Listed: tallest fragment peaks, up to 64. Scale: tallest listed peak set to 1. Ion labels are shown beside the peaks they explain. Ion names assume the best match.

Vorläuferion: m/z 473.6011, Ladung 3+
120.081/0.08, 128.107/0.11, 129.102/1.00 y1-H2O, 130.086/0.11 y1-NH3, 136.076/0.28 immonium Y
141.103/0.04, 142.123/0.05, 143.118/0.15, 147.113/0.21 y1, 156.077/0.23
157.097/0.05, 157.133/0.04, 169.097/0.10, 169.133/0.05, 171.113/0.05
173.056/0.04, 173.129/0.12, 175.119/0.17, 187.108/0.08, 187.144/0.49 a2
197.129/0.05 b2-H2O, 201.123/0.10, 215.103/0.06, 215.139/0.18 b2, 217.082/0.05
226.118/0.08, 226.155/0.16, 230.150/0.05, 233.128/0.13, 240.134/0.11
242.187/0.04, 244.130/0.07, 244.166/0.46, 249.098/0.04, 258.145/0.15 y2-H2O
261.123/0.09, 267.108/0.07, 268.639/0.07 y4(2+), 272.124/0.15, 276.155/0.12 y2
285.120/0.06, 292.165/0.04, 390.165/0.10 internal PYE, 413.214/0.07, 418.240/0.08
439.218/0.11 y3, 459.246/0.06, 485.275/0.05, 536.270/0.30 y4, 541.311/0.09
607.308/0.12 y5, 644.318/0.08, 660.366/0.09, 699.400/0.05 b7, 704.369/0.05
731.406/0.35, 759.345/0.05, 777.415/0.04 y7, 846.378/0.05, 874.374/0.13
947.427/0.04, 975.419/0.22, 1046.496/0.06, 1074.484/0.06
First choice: ITKEVAGLAPYEK, very high, 99%
Elemental formula: C65H107N15O20; Mass error: -0.1 ppm; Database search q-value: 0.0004; Precursor neutral mass: 1417.781 Da

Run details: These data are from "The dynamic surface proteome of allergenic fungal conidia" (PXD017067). Sample details: organism: Alternaria alternata; material: resting conidia. Digestion: trypsin. Analysis was carried out on Q Exactive.